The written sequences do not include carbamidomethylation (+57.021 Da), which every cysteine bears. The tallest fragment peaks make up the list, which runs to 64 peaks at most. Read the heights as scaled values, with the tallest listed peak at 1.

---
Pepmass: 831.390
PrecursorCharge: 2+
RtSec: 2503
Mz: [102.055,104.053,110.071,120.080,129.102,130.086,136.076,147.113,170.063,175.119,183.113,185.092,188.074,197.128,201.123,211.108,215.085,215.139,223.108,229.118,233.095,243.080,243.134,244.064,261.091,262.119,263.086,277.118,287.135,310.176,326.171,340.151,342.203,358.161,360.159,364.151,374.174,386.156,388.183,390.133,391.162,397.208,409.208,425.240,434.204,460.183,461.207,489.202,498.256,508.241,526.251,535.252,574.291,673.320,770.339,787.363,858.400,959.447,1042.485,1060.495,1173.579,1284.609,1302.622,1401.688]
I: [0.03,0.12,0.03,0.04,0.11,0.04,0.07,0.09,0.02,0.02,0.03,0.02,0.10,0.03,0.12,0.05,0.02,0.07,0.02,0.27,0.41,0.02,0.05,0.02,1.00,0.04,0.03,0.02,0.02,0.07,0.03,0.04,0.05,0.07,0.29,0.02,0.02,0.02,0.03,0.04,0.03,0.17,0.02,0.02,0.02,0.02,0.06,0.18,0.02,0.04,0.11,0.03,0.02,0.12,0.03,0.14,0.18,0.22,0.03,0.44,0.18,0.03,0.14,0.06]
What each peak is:
y1	147.113
y2	310.176
y3	397.208
y4	526.251
y5	673.320
y6	787.363
y7	858.400
y8	959.447
y9	1060.495
y10	1173.579
y11	1302.622
y12	1401.688
b2	261.091
b3	360.159
b4	489.202
y1-18	129.102
y1-17	130.086
y4-18	508.241
y6-17	770.339
y9-18	1042.485
y11-18	1284.609
b2-18	243.080
a2	233.095
a4	461.207
IT-18 internal	197.128
EV-28 internal	201.123
EV-18 internal	211.108
IT internal	215.139
EV internal	229.118
EI internal	243.134
NF internal	262.119
FE internal	277.118
TAN internal	287.135
EVE-18 internal	340.151
VEI internal	342.203
EVE internal	358.161
FES internal	364.151
TTAN internal	388.183
NFE internal	391.162
TANF internal	434.204
imm(E)	102.055
imm(M)	104.053
imm(F)	120.080
imm(Y)	136.076
Call: MEVEITTANFESYK, very high
PTMs: none
Calculated monoisotopic mass: 1660.7654 Da
Species: Prevotella intermedia
Precursor neutral mass: 1660.765 Da

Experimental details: In terms of species, the sample is from Prevotella intermedia ATCC 25611 = DSM 20706. Sample conditions: strain: ATCC 25611; medium: brain-heart infusion and tryptic soy broth with hemin, vitamin K and cysteine; time: 24 h growth. Digestion of the proteins employed trypsin. Spectrometer: Orbitrap Fusion Lumos.